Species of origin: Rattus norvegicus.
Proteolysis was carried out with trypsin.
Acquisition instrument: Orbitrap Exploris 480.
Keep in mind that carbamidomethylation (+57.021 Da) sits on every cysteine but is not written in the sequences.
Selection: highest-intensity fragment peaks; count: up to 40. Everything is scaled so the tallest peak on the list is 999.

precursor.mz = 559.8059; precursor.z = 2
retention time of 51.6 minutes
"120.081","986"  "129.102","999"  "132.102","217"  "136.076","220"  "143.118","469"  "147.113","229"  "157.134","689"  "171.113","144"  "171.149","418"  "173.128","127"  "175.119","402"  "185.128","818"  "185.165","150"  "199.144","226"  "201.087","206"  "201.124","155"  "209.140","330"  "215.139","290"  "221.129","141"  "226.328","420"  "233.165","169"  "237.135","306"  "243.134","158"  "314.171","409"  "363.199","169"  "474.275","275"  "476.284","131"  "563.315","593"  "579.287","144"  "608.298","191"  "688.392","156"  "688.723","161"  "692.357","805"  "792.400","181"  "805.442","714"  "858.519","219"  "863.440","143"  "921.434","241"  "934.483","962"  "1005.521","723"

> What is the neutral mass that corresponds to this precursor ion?
1117.597 Da, calculated as (m/z − 1.00728) × 2.

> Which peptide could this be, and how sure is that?
IAELESLTSR
Probability correct: 99%

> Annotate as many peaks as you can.
- 175.119: y1
- 363.199: y3
- 476.284: y4
- 563.315: y5
- 692.357: y6
- 805.442: y7
- 934.483: y8
- 1005.521: y9
- 185.128: b2
- 314.171: b3
- 157.134: a2
- 173.128: int SL-CO
- 201.087: int AE
- 201.124: int SL
- 215.139: int LT
- 243.134: int EL

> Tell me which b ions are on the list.
b2 and b3.

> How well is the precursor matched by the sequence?
The calculated value is m/z 559.8062, and the resulting error is -0.6 ppm.

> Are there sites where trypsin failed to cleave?
No missed cleavages.

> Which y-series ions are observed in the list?
y1, y3, y4, y5, y6, y7, y8 and y9.